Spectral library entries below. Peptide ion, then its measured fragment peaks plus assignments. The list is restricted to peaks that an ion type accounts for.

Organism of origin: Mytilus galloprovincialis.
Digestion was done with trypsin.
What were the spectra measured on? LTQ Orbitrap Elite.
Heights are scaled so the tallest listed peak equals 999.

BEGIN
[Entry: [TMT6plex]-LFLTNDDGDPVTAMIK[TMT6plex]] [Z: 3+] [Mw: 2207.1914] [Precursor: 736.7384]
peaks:
230.171 <458> intact tag
376.276 <615> y(1)
489.361 <193> y(2)
490.322 <254> b(2)
603.404 <513> b(3)
620.401 <217> y(3)
691.440 <230> y(4)
792.486 <530> y(5)
924.968 <269> y(15)-NH3++
1220.605 <999> b(9)
END
Confidence in the match: very high